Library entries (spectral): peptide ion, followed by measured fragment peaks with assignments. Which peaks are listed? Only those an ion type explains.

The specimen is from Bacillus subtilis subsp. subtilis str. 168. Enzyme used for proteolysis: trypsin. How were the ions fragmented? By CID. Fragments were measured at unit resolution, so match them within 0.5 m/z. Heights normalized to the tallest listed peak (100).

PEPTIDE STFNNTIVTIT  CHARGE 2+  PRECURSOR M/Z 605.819
215.12 [15][y2-H2O] 316.30 [16][y3-H2O] 334.30 [26][y3] 415.39 [11][y4-H2O] 433.28 [54][y4]
528.29 [17][y5-H2O] 546.38 [99][y5] 564.26 [19][b5] 597.01 [100][precursor-H2O(2+)] 647.53 [16][y6]
648.43 [6][y6 iso1] 760.52 [26][b7-H2O] 761.49 [28][y7] 778.36 [78][b7] 877.48 [98][b8]
878.59 [6][b8 iso1] 960.59 [54][b9-H2O] 961.69 [11][b9-H2O iso1] 978.59 [56][b9]
Confidence in the match: 0.99

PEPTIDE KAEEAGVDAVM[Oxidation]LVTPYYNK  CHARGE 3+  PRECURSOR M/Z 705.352
485.90 [10][b10(2+)] 559.34 [21][b11(2+)] 572.83 [16][y9(2+)] 587.37 [17][y4] 615.99 [45][b12(2+)]
658.08 [11][y11(2+)] 665.53 [57][b13(2+)] 684.32 [75][y5] 785.37 [100][y6] 786.42 [19][y6 iso1]
871.50 [16][b9] 884.46 [40][y7] 885.44 [15][y7 iso1] 927.64 [26][b17(2+)] 984.66 [26][b18(2+) or y18-H2O(2+)]
Confidence in the match: 0.99

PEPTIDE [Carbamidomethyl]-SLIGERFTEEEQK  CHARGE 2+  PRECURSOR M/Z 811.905
240.06 [4][b2-H2O] 257.21 [5][y2-H2O] 258.10 [19][b2] 275.11 [7][y2] 371.24 [6][b3]
386.20 [13][y3-H2O] 515.19 [10][y4-H2O] 533.33 [22][y4] 534.28 [5][y4 iso1] 626.77 [7][y10(2+)]
662.33 [5][y5] 683.35 [19][y11(2+)] 713.38 [17][b6] 763.35 [11][y6] 803.21 [59][precursor-H2O(2+)]
860.53 [11][b7] 910.51 [10][y7] 961.59 [24][b8] 962.55 [11][b8 iso1] 1049.58 [5][y8-NH3]
1066.53 [9][y8] 1067.55 [8][y8 iso1] 1090.61 [62][b9] 1091.57 [35][b9 iso1] 1191.59 [7][a10]
1219.62 [58][b10] 1220.66 [35][b10 iso1] 1234.67 [5][y10-H2O] 1235.67 [13][y10-NH3] 1236.68 [5][y10-NH3 iso1]
1252.60 [26][y10] 1253.56 [11][y10 iso1] 1330.77 [6][b11-H2O] 1348.67 [100][b11] 1349.69 [56][b11 iso1]
1365.68 [18][y11] 1366.75 [9][y11 iso1] 1448.76 [4][a12] 1476.81 [36][b12] 1477.82 [37][b12 iso1]
Confidence in the match: 0.90